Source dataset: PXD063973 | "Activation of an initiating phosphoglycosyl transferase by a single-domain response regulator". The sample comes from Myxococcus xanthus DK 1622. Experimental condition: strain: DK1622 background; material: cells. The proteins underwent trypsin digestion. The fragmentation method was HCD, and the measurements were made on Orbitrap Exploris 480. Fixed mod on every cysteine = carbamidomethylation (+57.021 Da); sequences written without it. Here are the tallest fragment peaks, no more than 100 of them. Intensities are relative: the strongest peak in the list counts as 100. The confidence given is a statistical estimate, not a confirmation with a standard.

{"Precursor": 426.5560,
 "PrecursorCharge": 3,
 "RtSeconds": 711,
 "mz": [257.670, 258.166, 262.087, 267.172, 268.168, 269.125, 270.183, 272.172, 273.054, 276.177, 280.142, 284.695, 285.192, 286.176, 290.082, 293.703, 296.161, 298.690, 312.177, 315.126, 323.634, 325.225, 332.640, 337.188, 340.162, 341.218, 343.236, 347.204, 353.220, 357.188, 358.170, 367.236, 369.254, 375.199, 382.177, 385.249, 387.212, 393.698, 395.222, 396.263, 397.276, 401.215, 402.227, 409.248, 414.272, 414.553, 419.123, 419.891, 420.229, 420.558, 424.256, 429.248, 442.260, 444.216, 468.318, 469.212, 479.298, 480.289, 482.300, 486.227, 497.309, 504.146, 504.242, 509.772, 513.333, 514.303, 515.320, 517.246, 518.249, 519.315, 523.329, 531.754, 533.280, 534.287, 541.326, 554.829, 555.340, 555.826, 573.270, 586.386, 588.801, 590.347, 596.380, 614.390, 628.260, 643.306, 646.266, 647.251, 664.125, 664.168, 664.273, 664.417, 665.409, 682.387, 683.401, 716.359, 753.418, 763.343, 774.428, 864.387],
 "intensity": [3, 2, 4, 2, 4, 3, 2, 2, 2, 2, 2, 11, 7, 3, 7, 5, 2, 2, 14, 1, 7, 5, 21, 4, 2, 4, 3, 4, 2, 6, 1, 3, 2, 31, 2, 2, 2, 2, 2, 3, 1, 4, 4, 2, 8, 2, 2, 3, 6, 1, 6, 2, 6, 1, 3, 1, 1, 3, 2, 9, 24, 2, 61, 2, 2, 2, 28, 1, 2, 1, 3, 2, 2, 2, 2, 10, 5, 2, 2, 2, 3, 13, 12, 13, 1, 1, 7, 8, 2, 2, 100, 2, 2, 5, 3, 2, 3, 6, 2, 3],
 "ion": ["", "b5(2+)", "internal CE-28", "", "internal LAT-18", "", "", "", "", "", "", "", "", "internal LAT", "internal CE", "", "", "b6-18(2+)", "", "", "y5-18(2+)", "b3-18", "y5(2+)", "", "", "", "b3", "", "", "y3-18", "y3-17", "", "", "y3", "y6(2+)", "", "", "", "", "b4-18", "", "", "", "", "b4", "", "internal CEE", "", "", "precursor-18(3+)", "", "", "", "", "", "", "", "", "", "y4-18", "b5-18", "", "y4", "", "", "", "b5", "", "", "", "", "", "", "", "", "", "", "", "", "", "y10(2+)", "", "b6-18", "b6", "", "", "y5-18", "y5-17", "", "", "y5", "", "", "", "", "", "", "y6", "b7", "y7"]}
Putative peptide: TKLATVCEEAR
Certainty: confident, 99%
Mods: only the fixed ones
Error: +1.3 ppm
Share of listed intensity explained: 65%
Bond coverage: 7 of 10
From protein: Lipoyl synthase (lipA, Q1D4N0)
Species: Myxococcus xanthus
Neutral mass: 1276.646 Da